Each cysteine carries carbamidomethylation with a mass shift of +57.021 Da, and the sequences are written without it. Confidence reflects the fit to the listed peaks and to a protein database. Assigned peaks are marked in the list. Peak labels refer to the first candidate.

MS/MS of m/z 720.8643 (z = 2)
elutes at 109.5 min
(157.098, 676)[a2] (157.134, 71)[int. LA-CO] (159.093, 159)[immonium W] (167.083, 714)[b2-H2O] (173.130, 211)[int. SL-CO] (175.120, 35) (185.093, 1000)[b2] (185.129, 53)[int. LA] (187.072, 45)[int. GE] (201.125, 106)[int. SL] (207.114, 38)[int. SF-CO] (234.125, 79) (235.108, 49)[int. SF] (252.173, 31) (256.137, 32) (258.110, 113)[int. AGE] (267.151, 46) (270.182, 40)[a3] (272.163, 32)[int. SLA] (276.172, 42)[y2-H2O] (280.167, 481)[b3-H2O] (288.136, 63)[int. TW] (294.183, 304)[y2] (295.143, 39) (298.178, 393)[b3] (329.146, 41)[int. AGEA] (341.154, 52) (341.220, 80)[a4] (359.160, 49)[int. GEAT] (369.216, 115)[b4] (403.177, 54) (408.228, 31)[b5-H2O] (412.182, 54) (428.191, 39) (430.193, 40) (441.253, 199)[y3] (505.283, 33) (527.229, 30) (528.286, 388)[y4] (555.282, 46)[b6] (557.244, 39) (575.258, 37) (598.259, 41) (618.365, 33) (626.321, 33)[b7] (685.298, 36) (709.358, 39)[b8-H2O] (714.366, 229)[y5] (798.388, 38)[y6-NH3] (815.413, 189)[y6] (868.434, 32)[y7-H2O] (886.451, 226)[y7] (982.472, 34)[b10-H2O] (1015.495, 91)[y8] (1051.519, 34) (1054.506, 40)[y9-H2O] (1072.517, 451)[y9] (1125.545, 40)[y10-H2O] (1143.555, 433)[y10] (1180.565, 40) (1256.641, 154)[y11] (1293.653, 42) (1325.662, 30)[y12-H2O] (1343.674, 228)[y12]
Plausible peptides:
- PSLAGEATWSFFK | 0.99
Mods: none
Precursor mass error: +3.8 ppm
Matched intensity: 90%
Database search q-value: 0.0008
Measured neutral mass: 1439.714 Da
Residues the ladder does not order: F12-K13

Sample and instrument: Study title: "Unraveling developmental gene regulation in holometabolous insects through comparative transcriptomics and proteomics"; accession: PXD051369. The sample material stems from Bombyx mori. Recorded for this sample: material: whole animal; time: egg, freshly laid (white); stage: egg. Proteins were subjected to digestion with trypsin. Measured on Orbitrap Exploris 480 (HCD).